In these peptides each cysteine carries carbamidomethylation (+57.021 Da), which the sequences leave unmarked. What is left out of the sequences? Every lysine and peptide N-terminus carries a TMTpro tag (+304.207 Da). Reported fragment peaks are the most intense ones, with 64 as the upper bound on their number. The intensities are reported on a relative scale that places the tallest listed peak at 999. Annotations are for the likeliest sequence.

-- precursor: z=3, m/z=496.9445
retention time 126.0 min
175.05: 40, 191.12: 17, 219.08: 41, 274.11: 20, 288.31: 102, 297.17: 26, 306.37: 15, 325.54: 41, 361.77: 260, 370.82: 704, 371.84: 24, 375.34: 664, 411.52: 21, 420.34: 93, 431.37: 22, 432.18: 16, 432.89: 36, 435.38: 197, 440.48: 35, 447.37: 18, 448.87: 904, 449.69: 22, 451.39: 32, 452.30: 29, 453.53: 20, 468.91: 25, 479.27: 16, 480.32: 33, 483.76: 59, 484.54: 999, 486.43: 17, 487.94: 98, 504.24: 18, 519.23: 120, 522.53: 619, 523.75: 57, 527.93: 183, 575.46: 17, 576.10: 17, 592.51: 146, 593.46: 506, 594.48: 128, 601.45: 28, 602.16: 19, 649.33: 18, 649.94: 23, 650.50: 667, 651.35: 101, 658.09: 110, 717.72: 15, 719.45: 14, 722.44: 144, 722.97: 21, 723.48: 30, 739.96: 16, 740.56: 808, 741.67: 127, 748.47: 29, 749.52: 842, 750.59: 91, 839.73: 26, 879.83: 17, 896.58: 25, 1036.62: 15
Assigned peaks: 288.31 (y2), 297.17 (y5(2+)), 361.77 (y6-H2O(2+)), 370.82 (y6(2+)), 375.34 (b4(2+)), 411.52 (y7-H2O(2+)), 420.34 (y7(2+)), 435.38 (y3), 448.87 (b5(2+)), 484.54 (b6(2+)), 522.53 (y4), 527.93 (b7(2+)), 592.51 (b8-H2O(2+)), 593.46 (y5), 594.48 (y5 M+1), 601.45 (b8(2+)), 650.50 (b3), 651.35 (b3 M+1), 658.09 (b9(2+)), 740.56 (y6), 741.67 (y6 M+1), 749.52 (b4), 750.59 (b4 M+1), 839.73 (y7), 896.58 (b5)
Top hit: VDMVFASFIR [very high]
Modifications: only the fixed ones
Monoisotopic mass: 1487.8131 Da
Precursor mass error: -1.0 ppm
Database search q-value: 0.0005
Protein: Pyruvate kinase PKM (Pkm, P52480)
Location: 237-246
Taxon: Mus musculus
Measured neutral mass: 1487.812 Da
Stretches of unproven order: V1-M3

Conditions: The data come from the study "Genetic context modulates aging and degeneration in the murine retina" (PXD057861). The biological material was derived from Mus musculus. Proteomics part of a multi-omics study of retinal aging across nine genetically diverse mouse strains (C57BL/6J, 129S1/SvImJ, NZO/HlLtJ, WSB/EiJ, CAST/EiJ, PWK/PhJ, NOD/ShiLtJ, A/J, BALB/cJ) at 4, 12 and 18+ months in both sexes. Retinal samples were randomized into TMTpro 16-plex multiplexes with a pooled carrier channel, so each run mixes strains and ages. For digestion, trypsin was used. Instrument and fragmentation method: Orbitrap Eclipse, CID. Expect fragment mass errors of up to 0.5 m/z.